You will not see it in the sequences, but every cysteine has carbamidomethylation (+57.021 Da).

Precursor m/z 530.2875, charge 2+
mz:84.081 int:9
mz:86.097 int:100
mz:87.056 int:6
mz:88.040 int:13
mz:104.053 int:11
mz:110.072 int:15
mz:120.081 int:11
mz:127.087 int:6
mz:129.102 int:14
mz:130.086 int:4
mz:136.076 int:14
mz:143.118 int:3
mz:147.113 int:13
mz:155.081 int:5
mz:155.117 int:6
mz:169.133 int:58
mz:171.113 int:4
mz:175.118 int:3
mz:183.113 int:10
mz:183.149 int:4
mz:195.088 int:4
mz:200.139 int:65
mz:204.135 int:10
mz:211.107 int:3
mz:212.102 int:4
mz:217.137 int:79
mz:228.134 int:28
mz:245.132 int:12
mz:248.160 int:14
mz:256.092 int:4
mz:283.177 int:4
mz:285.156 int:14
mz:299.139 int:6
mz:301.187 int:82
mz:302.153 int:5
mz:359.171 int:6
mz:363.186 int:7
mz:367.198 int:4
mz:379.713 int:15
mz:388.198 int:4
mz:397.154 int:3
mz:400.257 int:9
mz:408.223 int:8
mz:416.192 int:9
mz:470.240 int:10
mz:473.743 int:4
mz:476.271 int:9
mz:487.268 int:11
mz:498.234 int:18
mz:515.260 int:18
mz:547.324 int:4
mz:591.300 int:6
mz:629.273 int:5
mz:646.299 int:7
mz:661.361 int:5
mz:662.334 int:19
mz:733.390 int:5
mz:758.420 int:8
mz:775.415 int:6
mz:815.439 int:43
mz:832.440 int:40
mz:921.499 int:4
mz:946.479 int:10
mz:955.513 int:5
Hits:
- NLGIADLDTK [99%]
Formula: C45H78N12O17
Calculated monoisotopic mass: 1058.5608 Da
Intensity explained: 39%
Backbone bonds with an ion: 8 of 9
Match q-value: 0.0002
Protein: GCS light chain (NEZAVI_LOCUS4331, A0A9P0H428)
Protein's organism: Nezara viridula
Stretches of unproven order: N1-L2
Ions assigned:
ion	m/z
immonium L/I	86.097
a2	200.139
y8	832.440
b2	228.134
y6	662.334
y1-H2O	129.102
y2	248.160
b3	285.156
y1	147.113
immonium D	88.040
y4	476.271
immonium K-NH3	84.081
y3	363.186
a1	87.056
y7	775.415
y5	591.300
y1-NH3	130.086
b2-NH3	211.107

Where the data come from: Sample source (organism): Nezara viridula. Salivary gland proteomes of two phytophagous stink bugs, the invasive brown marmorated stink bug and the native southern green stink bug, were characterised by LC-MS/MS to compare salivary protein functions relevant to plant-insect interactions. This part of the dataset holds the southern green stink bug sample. Sample details: material: salivary glands; sex and stage: mature female; extract: soluble protein extract, trypsin digest. Peptides were generated by digestion with trypsin. Instrument for these spectra: Q Exactive Plus.